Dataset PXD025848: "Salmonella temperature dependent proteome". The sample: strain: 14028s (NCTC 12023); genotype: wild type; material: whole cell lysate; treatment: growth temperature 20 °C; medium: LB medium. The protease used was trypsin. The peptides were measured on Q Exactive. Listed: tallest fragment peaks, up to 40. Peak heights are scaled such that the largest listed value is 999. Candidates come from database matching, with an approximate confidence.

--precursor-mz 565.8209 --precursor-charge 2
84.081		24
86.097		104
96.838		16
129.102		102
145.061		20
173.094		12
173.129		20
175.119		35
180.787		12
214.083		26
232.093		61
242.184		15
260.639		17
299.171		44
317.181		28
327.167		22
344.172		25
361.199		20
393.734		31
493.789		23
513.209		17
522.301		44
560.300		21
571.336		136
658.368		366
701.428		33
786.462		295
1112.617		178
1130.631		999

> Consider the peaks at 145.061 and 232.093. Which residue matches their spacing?
The residue mass of serine (S) is 87.032, which matches the gap of 87.032.

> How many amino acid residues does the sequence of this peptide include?
10 amino acid residues.

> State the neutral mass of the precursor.
Taking the proton mass 1.00728 off the m/z and then multiplying by 2 gives 1129.627 Da.

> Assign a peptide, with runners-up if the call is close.
SGSIKSPIWR
Probability correct: 0.99
Other contenders: none

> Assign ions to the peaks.
imm(K-NH3) at 84.081, imm(L/I) at 86.097, b2 at 145.061, y1 at 175.119, b3-H2O at 214.083, b3 at 232.093, internal IK at 242.184, b4-H2O at 327.167, y2-NH3 at 344.172, y2 at 361.199, y6^2+ at 393.734, y8^2+ at 493.789, y9^2+ at 522.301, b6 at 560.300, y4 at 571.336, y5 at 658.368, y6 at 786.462, parent at 1130.631

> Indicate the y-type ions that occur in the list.
y1, y2, y4, y5, y6, y8 and y9.

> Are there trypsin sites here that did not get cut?
1, C-terminal to K5.

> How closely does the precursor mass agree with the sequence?
Calculation gives m/z 565.8195, hence an error of +2.5 ppm.

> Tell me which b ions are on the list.
b2, b3 and b6.